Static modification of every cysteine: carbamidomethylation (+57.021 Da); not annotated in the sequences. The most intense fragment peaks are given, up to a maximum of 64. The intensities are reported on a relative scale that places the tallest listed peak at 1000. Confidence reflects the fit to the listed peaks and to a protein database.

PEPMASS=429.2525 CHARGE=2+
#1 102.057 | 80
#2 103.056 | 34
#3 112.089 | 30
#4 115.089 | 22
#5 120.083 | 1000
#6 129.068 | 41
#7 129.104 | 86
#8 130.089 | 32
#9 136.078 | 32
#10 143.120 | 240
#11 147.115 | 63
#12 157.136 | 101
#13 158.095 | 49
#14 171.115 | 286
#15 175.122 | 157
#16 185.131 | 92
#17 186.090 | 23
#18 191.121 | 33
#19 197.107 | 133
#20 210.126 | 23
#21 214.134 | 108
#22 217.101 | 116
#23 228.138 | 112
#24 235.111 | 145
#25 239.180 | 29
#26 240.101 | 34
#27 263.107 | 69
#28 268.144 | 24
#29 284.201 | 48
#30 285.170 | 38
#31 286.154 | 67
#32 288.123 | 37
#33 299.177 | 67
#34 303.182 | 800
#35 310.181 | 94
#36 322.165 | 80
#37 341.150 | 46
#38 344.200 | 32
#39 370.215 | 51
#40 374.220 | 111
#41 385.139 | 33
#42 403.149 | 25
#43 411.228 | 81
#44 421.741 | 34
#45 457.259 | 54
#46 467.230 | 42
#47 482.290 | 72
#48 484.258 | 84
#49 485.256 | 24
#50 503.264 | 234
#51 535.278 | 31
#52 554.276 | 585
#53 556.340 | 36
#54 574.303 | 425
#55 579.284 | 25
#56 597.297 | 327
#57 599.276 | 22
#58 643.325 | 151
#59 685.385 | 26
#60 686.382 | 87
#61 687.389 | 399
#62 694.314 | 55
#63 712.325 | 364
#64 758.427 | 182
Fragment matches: 175.122 -> y1 | 303.182 -> y2 | 374.220 -> y3 | 503.264 -> y4 | 574.303 -> y5 | 687.389 -> y6 | 344.200 -> y6^2 | 758.427 -> y7 | 171.115 -> b2 | 284.201 -> b3 | 158.095 -> y1-NH3 | 285.170 -> y2-H2O | 286.154 -> y2-NH3 | 485.256 -> y4-H2O | 143.120 -> a2 | 102.057 -> Imm-E | 112.089 -> Imm-R-NH3
Rank 1: VALAEAQR
Confidence: 0.99
Also possible: n/a
Calculated monoisotopic mass: 856.4767 Da
Precursor error: +16.1 ppm
Matched intensity: 40%
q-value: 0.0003
From protein: Bifunctional protein GlmU (glmU, A0A1D2LGS4)
Measured neutral mass: 856.490 Da
Stretches of unproven order: none

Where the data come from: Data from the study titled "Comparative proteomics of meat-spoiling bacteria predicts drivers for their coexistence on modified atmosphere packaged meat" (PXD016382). Recorded for this sample: material: bacterial cells; medium: meat simulation medium; time: exponential growth phase. Digestion enzyme: trypsin. Recorded with HCD fragmentation (instrument: Q Exactive HF-X).